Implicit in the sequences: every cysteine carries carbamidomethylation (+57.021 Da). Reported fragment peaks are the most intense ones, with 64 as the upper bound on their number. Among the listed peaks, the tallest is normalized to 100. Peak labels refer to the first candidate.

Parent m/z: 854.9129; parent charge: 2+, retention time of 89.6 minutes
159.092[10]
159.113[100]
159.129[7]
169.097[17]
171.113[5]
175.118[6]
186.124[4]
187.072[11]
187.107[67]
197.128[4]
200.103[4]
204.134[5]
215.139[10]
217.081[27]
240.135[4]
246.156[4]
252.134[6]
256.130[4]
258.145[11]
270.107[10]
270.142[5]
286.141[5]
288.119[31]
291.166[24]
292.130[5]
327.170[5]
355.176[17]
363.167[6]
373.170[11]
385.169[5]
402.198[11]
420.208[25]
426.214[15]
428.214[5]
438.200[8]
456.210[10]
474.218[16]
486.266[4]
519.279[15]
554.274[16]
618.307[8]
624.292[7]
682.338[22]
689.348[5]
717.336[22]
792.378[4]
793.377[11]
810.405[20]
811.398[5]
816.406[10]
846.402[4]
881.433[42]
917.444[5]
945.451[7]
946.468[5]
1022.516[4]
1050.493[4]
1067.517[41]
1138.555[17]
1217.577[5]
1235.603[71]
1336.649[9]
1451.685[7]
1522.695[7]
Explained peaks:
  159.092 immonium W
  159.113 a2
  169.097 b2-H2O
  171.113 internal VA
  186.124 y2-H2O
  187.072 internal AD
  187.107 b2
  200.103 internal AQ
  204.134 y2
  217.081 internal DT
  240.135 b3-H2O
  252.134 internal TPA-H2O
  258.145 b3
  270.107 internal ADT-H2O
  270.142 internal TPA
  286.141 internal VAD
  288.119 internal ADT
  291.166 y3
  292.130 internal QY
  355.176 internal PAW
  363.167 internal AQY
  373.170 b4
  385.169 internal ADTP
  402.198 y4-H2O
  420.208 y4
  426.214 internal PAWA
  456.210 b5-H2O
  474.218 b5
  519.279 y5
  554.274 internal PAWAQ
  618.307 y11²⁺
  624.292 b7-H2O
  682.338 y6
  717.336 y13-H2O²⁺
  792.378 y7-H2O
  793.377 y7-NH3
  810.405 y7
  811.398 y15²⁺
  846.402 precursor-NH3²⁺
  881.433 y8
  1050.493 y9-NH3
  1067.517 y9
  1138.555 y10
  1217.577 y11-H2O
  1235.603 y11
  1336.649 y12
  1451.685 y13
  1522.695 y14
Candidates: {"SVADTPAWAQYVESGK": "very strong, 99%"}
Chemical formula: C76H113N19O26
Matched intensity: 90%
Bonds covered: 14 of 15
Species: Cupriavidus metallidurans
Stretches of unproven order: G15-K16

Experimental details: Organism: Cupriavidus metallidurans CH34. Experimental condition: medium: Tris-buffered mineral salt medium with sodium gluconate. Proteins were digested with trypsin. These are HCD spectra acquired on Orbitrap Exploris 480.